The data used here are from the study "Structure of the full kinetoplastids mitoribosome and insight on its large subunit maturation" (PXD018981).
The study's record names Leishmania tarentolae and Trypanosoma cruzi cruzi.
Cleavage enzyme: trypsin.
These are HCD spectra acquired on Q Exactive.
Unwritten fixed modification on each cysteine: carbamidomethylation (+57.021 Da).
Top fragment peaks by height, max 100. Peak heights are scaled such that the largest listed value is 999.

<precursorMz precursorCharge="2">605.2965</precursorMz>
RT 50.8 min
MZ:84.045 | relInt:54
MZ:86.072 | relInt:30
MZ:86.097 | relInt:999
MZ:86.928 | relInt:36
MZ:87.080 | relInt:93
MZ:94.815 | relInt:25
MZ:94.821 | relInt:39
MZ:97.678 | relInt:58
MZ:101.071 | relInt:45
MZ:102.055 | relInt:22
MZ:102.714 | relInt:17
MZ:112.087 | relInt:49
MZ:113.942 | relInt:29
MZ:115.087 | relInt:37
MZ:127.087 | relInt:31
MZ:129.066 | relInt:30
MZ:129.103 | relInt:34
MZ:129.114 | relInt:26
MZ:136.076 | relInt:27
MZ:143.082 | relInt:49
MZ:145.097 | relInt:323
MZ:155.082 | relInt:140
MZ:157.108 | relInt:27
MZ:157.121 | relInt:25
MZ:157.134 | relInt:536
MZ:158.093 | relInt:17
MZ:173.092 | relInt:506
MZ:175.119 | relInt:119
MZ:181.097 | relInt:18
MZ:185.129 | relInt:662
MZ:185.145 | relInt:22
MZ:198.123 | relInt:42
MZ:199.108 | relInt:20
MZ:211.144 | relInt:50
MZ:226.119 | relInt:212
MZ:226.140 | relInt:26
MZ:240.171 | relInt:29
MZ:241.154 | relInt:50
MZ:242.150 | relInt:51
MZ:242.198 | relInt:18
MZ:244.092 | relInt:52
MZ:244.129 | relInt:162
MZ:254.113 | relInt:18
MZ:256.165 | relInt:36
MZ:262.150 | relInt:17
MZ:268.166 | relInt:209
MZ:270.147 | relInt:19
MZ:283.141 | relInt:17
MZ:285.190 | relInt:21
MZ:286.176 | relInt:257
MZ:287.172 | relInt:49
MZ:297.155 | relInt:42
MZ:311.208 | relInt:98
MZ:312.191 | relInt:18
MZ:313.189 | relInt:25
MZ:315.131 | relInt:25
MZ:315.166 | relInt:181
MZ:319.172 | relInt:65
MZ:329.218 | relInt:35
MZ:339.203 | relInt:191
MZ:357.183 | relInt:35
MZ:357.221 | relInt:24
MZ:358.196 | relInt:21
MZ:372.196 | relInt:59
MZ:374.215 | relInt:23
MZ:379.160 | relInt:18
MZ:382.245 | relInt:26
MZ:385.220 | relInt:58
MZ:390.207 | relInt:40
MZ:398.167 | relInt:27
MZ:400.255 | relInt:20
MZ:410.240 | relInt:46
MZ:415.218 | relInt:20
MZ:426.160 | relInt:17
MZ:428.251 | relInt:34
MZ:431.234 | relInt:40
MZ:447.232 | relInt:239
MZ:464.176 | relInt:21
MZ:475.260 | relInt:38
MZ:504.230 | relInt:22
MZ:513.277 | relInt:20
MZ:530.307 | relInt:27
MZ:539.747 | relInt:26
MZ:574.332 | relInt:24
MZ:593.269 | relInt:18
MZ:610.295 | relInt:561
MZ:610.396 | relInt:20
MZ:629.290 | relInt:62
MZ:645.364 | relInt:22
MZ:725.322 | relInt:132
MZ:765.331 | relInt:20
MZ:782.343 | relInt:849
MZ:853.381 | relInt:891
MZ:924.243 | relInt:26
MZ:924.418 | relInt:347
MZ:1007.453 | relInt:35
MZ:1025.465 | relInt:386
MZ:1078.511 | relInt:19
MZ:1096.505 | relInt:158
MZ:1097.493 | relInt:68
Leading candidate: IATAAGDYGAGSR, probability 0.99
Formula: C50H80N16O19
Theoretical neutral mass: 1208.5786 Da
Precursor error: -0.1 ppm
Source protein: tRNA pseudouridine synthase A-like protein (LtaPh_1909300, A0A640KFM5)
Location: 322-334
Taxon: Leishmania tarentolae
Observed mass: 1208.578 Da
Residues the ladder does not order: none
Fragment annotation:
- 86.097: immonium L/I
- 853.381: y9
- 782.343: y8
- 185.129: b2
- 610.295: y6
- 157.134: a2
- 173.092: internal AT
- 1025.465: y11
- 924.418: y10
- 145.097: internal AT-CO
- 286.176: b3
- 447.232: y5
- 226.119: internal ATA-H2O
- 268.166: b3-H2O
- 339.203: b4-H2O
- 315.166: internal ATAA
- 244.129: internal ATA
- 1096.505: y12
- 155.082: internal AT-H2O
- 725.322: y7
- 175.119: y1
- 319.172: y3
- 372.196: y4-H2O
- 244.092: internal AGD
- 143.082: internal AA
- 112.087: immonium R-NH3
- 410.240: b5-H2O
- 101.071: internal AG-CO
- 390.207: y4
- 115.087: internal AA-CO
- 1007.453: y11-H2O
- 428.251: b5
- 129.066: internal AG
- 157.108: y1-H2O
- 136.076: immonium Y
- 129.114: immonium R
- 539.747: y12-H2O++
- 315.131: internal AAGD
- 504.230: y11-H2O++
- 400.255: a5
- 593.269: y6-NH3
- 262.150: y2
- 158.093: y1-NH3